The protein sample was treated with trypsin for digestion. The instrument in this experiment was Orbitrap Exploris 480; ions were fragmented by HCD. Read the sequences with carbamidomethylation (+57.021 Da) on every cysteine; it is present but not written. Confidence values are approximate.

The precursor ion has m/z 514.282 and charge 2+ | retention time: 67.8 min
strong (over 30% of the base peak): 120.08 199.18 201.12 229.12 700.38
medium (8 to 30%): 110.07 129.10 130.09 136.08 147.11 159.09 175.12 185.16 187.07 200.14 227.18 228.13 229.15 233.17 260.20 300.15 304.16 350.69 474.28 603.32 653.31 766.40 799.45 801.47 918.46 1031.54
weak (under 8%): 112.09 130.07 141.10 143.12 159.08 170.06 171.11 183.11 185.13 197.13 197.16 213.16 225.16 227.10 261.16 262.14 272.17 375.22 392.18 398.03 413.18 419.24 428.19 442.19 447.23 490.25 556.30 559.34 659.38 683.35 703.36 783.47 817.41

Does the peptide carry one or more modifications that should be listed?
No.

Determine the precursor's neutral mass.
1026.549 Da, which is the difference m/z − 1.00728 multiplied by 2.

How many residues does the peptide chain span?
Residues: 8.

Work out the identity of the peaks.
| m/z | ion |
|---|---|
| 175.12 | y1 |
| 474.28 | y3 |
| 603.32 | y4 |
| 700.38 | y5 |
| 350.69 | y5^2+ |
| 799.45 | y6 |
| 229.12 | b2 |
| 683.35 | y5-17 |
| 201.12 | a2 |
| 413.18 | internal-PEW |
| 112.09 | immonium R-17 |
| 159.09 | immonium W |

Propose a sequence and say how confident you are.
1) DIVPEWLR - 0.99
Further peaks fit a co-eluting peptide: IVDALITNFHFPR/3 at m/z 514.95, with b2 213.16, y2 272.17, y3 419.24, y4 556.30, y5 703.36, y6 817.41, y7 918.46, y8 1031.54